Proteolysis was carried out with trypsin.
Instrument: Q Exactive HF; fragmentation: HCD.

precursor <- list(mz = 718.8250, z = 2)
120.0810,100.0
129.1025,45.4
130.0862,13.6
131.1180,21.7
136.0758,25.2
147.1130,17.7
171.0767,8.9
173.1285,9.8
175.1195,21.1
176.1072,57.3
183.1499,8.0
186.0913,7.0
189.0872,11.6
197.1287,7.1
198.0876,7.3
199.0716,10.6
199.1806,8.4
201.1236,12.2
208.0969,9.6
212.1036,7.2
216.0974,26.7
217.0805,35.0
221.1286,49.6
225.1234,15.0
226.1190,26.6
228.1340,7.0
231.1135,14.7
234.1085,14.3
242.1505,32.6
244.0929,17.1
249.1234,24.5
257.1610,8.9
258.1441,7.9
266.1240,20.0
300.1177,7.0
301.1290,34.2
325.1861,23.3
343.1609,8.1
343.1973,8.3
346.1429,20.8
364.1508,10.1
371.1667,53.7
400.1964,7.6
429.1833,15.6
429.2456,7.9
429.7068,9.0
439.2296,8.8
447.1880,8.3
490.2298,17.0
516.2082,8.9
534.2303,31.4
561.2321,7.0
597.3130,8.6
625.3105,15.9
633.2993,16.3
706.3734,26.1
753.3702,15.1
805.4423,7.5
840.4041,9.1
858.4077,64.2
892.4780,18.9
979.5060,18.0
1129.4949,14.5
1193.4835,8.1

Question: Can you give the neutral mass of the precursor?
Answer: 1435.635 Da, found by subtracting 1.00728 from the m/z and multiplying the difference by 2.

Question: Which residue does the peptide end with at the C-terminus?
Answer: It is serine (S).

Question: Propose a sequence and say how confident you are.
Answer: FTDTNPQVYHQS - high

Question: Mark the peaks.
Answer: 120.08 (immonium F), 136.08 (immonium Y), 212.10 (int NP), 216.10 (y2-H2O), 217.08 (y2-NH3), 221.13 (a2), 226.12 (int PQ), 228.13 (int QV), 231.11 (b2-H2O), 234.11 (y2), 249.12 (b2), 266.12 (int HQ), 301.13 (int YH), 325.19 (int PQV), 346.14 (b3-H2O), 364.15 (b3), 371.17 (y3), 400.20 (int VYH), 429.71 (y7²⁺), 439.23 (int NPQV), 447.19 (b4-H2O), 534.23 (y4), 561.23 (b5-H2O), 625.31 (int PQVYH), 633.30 (y5), 753.37 (int PQVYHQ), 840.40 (y7-H2O), 858.41 (y7)

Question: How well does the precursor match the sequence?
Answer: Compared with the calculated m/z (718.8257), the error amounts to -0.9 ppm.